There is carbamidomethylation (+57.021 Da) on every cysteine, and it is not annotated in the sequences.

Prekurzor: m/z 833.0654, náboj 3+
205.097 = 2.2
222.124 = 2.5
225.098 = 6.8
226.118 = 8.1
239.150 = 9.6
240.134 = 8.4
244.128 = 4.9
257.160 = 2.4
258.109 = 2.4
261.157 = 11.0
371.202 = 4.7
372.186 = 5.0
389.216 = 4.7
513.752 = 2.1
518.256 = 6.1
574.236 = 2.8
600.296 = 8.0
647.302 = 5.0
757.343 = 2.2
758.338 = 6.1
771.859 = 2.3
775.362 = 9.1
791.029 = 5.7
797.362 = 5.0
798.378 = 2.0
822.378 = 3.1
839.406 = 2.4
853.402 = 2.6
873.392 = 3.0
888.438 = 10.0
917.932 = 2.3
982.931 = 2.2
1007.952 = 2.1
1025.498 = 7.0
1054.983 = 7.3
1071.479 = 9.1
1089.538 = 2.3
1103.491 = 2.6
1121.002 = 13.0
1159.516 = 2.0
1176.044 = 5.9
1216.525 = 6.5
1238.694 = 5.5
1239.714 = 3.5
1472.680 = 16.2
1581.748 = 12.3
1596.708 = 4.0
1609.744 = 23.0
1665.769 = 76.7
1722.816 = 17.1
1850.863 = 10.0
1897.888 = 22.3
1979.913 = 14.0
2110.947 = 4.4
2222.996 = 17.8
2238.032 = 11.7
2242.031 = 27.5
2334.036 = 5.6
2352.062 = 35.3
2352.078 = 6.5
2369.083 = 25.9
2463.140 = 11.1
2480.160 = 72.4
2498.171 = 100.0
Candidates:
1. KQVEDERTELEDHLQEEQNK, probability 0.99
Molecular formula: C102H165N31O42
Calculated mass: 2496.1728 Da
Explained intensity: 47%
Precursor neutral mass: 2496.174 Da
Peak labels: 239.150 -> b2-H2O+, 240.134 -> b2-NH3+, 244.128 -> y2-NH3+, 257.160 -> b2+, 258.109 -> QE internal, 261.157 -> y2+, 371.202 -> y3-H2O+, 372.186 -> y3-NH3+, 389.216 -> y3+, 518.256 -> y4+, 600.296 -> b5+, 647.302 -> y5+, 757.343 -> y6-H2O+, 758.338 -> y6-NH3+, 775.362 -> y6+, 853.402 -> b14-NH3++, 888.438 -> y7+, 1025.498 -> y8+, 1054.983 -> b17++, 1071.479 -> y17++, 1121.002 -> y18++, 1176.044 -> b19++, 1472.680 -> b12+, 1581.748 -> a13+, 1609.744 -> b13+, 1722.816 -> b14+, 1850.863 -> b15+, 1897.888 -> y15+, 1979.913 -> b16+, 2222.996 -> y18-H2O+, 2334.036 -> b19-NH3+, 2352.062 -> y19-NH3+, 2369.083 -> y19+

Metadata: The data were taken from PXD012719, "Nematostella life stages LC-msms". Biological source: Nematostella vectensis. Peptides were produced with trypsin as the protease. The instrument used was Q Exactive. These are deconvoluted peaks, so an ion of higher charge, the precursor included, can appear at its 1+ m/z.